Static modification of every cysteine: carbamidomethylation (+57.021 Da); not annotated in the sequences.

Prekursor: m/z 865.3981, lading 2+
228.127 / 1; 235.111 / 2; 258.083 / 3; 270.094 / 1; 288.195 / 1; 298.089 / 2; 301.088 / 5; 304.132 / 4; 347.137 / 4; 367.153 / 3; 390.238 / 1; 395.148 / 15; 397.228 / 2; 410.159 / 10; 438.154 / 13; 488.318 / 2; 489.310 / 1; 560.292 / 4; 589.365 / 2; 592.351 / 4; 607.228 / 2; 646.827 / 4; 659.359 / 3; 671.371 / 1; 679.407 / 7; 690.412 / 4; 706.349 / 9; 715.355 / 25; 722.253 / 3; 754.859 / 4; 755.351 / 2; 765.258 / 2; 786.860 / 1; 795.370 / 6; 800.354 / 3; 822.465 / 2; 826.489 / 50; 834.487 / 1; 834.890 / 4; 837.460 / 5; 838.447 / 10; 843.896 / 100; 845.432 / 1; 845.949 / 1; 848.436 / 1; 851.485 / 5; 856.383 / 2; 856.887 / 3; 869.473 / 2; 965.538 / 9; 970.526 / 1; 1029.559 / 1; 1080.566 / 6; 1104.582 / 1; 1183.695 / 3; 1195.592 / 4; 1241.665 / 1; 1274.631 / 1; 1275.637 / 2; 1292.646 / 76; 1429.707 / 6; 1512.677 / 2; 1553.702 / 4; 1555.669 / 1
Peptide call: (+43.01)-PCHPDDQFTTSILR (prob. 0.99)
Mods: carbamylation on the N-terminus
Chemical formula: C73H112N22O25S
Calculated mass: 1728.7890 Da
Precursor error: -4.2 ppm
Matched intensity: 43%
Cleavages seen: 10 of 13
From protein: Integrator complex subunit 3 (INTS3, Q68E01)
Residues: 865-878
Organism: Homo sapiens
Precursor neutral mass: 1728.782 Da
Order taken from the database: Q7-F8, S11-L13
Fragment ions: 1292.646 (y11), 715.355 (y12^2), 395.148 (internal CHP), 438.154 (b3), 410.159 (a3), 706.349 (y12-H2O^2), 965.538 (y8), 795.370 (y13^2), 1080.566 (y9), 1429.707 (y12), 690.412 (y6), 1195.592 (y10), 646.827 (y11^2), 856.887 (precursor-NH3^2), 765.258 (b6), 488.318 (y4), 589.365 (y5), 1275.637 (y11-H2O 13C), 1274.631 (y11-H2O), 786.860 (y13-NH3^2), 1555.669 (b13)

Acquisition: Sampled organism(s): Homo sapiens. The sample: strain: BT-474; material: cultured breast cancer cells; extract: full proteome, hydrophilic strong anion exchange fractionation; fraction: 9. Proteins were digested with trypsin. Note that fragmentation was by HCD.